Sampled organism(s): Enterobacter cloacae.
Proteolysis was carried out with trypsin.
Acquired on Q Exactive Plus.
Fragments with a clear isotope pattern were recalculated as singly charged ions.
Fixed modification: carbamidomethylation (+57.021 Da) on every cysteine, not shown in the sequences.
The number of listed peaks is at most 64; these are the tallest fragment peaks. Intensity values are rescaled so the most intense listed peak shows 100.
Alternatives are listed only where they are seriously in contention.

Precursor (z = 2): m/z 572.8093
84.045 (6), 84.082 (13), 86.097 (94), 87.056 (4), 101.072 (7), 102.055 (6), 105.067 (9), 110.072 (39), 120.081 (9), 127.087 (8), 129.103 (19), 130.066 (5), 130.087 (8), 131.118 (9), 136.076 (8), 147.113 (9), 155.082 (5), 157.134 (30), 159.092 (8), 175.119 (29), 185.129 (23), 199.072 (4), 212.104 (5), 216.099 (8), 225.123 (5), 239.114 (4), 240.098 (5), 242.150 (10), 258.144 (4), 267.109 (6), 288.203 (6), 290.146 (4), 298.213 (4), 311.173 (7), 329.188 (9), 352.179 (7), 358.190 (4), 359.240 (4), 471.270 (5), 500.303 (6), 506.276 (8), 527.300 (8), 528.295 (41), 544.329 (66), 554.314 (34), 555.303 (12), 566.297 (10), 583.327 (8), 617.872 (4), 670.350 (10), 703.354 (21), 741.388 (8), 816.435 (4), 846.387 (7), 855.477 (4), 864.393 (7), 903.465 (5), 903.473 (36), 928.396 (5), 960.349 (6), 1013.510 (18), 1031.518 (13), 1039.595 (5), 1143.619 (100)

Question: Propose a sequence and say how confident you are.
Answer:
1. IQSIHYLDR - almost certain, 99%

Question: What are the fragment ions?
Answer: 175.119 = y1; 290.146 = y2; 566.297 = y4; 703.354 = y5; 352.179 = y5++; 816.435 = y6; 903.465 = y7; 1031.518 = y8; 242.150 = b2; 329.188 = b3; 855.477 = b7; 1013.510 = y8-H2O; 225.123 = b2-NH3; 311.173 = b3-H2O; 527.300 = internal-IHYL; 84.045 = imm(Q-NH3); 86.097 = imm(L/I); 101.072 = imm(Q); 110.072 = imm(H); 136.076 = imm(Y)

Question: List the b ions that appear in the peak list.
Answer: b2, b3 and b7.

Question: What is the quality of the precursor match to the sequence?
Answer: The m/z should be 572.8091 in theory, so the error is +0.3 ppm.

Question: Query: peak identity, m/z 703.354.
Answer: m/z 703.354 corresponds to y5, i.e. the last 5 residues (HYLDR), charge 1+.